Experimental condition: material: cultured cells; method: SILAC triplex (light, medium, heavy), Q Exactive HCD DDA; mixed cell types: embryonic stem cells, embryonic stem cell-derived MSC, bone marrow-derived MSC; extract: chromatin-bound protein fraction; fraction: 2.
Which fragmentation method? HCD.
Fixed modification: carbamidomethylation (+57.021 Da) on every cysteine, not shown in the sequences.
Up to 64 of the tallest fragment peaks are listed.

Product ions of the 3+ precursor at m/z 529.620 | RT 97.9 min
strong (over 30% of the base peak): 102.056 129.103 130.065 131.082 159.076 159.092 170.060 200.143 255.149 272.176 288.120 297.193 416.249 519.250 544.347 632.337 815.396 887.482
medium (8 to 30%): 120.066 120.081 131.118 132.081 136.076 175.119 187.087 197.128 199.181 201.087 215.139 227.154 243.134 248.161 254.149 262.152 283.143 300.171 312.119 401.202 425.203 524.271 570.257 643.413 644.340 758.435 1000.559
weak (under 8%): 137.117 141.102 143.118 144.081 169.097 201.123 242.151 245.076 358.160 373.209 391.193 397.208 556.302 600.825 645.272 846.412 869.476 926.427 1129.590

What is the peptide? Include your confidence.
WLSAEIEDVKPAKT (0.99)

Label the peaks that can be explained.
102.056 y(1)-H2O; 120.066 y(1); 159.092 imm(W); 248.161 y(2); 272.176 a(2); 288.120 int(SAE); 297.193 int(KPA); 300.171 b(2); 358.160 int(IED); 401.202 int(LSAE); 416.249 y(4); 544.347 y(5); 556.302 y(10)-H2O 2+; 600.825 y(11) 2+; 643.413 y(6); 644.340 y(12) 2+; 758.435 y(7); 869.476 y(8)-H2O; 887.482 y(8); 926.427 b(8)-H2O; 1000.559 y(9); 1129.590 y(10)